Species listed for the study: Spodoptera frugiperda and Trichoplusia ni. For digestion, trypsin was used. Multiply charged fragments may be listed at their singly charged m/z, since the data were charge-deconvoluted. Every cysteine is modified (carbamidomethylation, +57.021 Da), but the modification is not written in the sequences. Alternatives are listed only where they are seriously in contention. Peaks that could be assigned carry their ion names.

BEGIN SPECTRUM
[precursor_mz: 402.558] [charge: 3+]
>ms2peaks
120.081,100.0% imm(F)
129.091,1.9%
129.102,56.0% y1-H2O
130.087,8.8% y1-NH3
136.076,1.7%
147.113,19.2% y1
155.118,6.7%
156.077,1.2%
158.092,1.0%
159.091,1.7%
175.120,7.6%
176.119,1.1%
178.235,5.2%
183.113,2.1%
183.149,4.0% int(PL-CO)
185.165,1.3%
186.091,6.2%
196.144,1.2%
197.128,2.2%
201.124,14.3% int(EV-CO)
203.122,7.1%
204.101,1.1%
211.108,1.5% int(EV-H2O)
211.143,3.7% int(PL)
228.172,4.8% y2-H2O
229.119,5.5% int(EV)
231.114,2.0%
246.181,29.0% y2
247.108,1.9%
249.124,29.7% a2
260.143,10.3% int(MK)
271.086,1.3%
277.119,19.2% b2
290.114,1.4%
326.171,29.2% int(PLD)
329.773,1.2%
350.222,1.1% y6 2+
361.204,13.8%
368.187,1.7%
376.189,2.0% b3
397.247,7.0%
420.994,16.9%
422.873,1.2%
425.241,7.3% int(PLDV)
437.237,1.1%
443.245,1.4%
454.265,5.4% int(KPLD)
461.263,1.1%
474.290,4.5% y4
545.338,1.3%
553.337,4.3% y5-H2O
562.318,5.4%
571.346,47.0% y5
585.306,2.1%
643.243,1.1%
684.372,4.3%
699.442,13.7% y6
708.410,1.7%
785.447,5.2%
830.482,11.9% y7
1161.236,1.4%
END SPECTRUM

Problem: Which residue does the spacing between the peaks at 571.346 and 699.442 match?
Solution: Peak-to-peak difference 128.096; matches lysine (K), residue mass 128.095.

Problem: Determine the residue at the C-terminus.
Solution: Lysine, written K.

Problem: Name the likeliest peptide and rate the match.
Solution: FEVMKPLDVK, very strong